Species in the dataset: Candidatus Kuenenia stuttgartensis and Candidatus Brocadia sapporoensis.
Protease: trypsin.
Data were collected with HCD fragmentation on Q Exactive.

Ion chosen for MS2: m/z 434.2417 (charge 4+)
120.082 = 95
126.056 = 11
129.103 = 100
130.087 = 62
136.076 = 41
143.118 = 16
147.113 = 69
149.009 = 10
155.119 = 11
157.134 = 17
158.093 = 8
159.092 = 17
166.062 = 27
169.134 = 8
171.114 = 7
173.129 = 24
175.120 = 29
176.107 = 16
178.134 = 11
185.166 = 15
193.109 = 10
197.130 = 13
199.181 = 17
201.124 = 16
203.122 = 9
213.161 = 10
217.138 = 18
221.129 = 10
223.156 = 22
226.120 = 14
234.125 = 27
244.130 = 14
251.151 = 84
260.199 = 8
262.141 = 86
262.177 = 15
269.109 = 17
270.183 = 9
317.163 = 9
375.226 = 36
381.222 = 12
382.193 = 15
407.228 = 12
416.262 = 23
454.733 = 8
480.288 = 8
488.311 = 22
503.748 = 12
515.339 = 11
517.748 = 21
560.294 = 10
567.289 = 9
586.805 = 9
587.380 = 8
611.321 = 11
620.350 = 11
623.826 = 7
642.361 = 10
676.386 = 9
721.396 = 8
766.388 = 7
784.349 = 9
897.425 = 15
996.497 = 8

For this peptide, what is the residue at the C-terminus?
K = lysine.

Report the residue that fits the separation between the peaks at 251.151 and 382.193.
Difference 131.042, in line with methionine (M) (residue mass 131.040).

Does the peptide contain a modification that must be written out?
The answer is no.

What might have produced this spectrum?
{"LHMSDKQHGLVLIDK": "near certain, 99%"}

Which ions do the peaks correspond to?
y1 +K = 147.113; y2 +D = 262.141; y3 +I = 375.226; y4 +L = 488.311; y5 +V = 587.380; b2 +LH = 251.151; b3 +M = 382.193; b9++ = 517.748; b11++ +LV = 623.826; y1-H2O = 129.103; y1-NH3 = 130.087; y2-H2O = 244.130; a2 = 223.156; internal GLV = 270.183

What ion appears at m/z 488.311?
You are looking at y4 at m/z 488.311, which corresponds to the last 4 residues (LIDK), charge 1+.

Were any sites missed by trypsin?
Missed cleavage count: 1; located after K6.

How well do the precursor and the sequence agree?
The calculated value is m/z 434.2396, and the resulting error is +4.8 ppm.